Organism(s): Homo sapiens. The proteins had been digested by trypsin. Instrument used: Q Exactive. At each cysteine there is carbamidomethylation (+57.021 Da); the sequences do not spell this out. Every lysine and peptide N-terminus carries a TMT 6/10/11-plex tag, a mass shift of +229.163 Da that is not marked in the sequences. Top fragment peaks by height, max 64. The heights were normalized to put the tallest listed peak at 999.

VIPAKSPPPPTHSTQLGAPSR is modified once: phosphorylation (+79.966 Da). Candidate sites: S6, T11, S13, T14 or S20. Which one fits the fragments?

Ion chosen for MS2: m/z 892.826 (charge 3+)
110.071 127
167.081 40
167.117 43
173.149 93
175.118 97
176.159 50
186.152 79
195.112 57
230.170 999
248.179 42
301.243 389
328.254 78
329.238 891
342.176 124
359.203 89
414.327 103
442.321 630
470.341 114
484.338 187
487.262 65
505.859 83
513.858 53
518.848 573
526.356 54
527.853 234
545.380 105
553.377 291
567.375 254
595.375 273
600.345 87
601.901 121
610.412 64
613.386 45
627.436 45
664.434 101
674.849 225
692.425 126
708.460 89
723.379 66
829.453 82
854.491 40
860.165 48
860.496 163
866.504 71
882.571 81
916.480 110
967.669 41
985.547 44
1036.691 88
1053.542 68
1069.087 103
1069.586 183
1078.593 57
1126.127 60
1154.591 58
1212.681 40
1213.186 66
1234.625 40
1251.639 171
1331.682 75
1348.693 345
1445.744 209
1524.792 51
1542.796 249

The ion evidence from y13++ at 674.849, y13 at 1348.693 and y15 at 1542.796 matches a modified S6 and not a modification on T11. Fits S6, not S13: y13++ at 674.849, y13 at 1348.693 and y15 at 1542.796. S6 fits y13++ at 674.849, y13 at 1348.693 and y15 at 1542.796; the alternative, T14, fails to. S6 bears the modification, and the peptide is VIPAKS[+79.9663]PPPPTHSTQLGAPSR.

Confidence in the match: very high, 99%
Fragment annotation: y1 +R (175.118); y3 +PS (359.203); y5 +GA (487.262); y6 +L (600.345); y8 +TQ (829.453); y9 +S (916.480); y10 +H (1053.542); y11 +T (1154.591); y12 +P (1251.639); y13 +P (1348.693); y13++ (674.849); y14 +P (1445.744); y14++ (723.379); y15 +P (1542.796); b1 +V (329.238); b2 +I (442.321); b4 +PA (610.412); b5 +K (967.669); b5++ (484.338); y3-NH3 (342.176); y12-NH3 (1234.625); y15-H2O (1524.792); y19-H3PO4++ (1069.087); b6-H3PO4 (1036.691); b6-H3PO4++ (518.848); b7-H3PO4++ (567.375); b9-H3PO4++ (664.434); a1 (301.243); a2 (414.327); precursor-H3PO4+++ (860.165); int(PP-CO) (167.117); int(PP) (195.112); int(PAK) (526.356); imm. H (110.071); intact tag (230.170); y19-H3PO4++ isotope (1069.586)